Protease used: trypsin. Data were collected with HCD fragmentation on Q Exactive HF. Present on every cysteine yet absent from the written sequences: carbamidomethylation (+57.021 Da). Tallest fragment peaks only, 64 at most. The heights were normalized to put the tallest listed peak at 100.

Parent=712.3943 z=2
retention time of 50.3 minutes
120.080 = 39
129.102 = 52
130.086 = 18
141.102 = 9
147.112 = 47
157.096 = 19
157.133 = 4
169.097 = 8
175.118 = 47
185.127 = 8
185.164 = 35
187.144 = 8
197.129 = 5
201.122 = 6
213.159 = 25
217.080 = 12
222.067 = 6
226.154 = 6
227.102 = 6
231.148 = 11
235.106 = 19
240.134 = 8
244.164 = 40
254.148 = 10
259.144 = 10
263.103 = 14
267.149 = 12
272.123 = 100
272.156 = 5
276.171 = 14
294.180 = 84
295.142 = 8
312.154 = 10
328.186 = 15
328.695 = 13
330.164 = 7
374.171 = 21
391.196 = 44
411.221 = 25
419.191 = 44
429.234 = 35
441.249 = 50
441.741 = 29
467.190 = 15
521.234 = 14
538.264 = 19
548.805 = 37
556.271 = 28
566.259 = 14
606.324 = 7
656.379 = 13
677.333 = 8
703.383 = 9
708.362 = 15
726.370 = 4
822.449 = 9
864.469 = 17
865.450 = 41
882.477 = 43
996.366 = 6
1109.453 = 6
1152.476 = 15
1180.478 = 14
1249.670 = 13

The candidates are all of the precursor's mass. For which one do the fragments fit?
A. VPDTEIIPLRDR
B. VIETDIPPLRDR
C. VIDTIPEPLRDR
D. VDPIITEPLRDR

Choose C, VIDTIPEPLRDR.

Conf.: confident
Fragment ions: {"y1": 175.118, "a2": 185.164, "b2": 213.159, "IDT-H2O internal": 312.154, "b3": 328.186, "IDT internal": 330.164, "b4-H2O": 411.221, "b4": 429.234, "y7++": 441.741, "y9++": 548.805, "y10++": 606.324, "y5": 656.379, "prec-H2O++": 703.383, "PEPLRD internal": 708.362, "y7-H2O": 864.469, "b8": 865.450, "y7": 882.477, "b11": 1249.670}